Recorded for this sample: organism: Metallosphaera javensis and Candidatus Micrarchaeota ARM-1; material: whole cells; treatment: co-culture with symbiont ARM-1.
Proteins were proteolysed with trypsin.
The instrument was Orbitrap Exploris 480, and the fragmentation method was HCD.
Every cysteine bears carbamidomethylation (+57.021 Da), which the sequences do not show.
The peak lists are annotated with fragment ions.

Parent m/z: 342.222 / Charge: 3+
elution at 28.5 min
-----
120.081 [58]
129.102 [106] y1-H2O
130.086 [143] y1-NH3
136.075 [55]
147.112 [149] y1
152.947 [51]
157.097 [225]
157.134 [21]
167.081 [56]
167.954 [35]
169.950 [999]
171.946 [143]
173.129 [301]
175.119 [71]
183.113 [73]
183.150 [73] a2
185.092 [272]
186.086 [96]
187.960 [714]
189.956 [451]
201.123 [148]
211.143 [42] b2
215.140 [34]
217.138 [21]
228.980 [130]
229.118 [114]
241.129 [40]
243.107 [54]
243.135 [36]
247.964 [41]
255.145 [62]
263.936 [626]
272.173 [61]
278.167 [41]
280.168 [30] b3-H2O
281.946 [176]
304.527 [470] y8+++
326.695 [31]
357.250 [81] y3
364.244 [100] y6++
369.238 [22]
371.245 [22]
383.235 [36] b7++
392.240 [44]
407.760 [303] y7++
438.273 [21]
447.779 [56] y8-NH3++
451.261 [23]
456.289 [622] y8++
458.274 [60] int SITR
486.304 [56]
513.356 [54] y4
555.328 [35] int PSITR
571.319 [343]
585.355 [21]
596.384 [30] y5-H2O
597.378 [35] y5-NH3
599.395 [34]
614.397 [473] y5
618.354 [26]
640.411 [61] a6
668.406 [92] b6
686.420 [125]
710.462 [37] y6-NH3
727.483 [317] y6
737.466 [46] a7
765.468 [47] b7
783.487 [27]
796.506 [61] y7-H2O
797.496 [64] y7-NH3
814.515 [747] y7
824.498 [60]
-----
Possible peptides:
1. LPSITRPIK - 0.99
Matched intensity: 42%
Cleavages seen: 8 of 8
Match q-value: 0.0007
Neutral mass: 1023.644 Da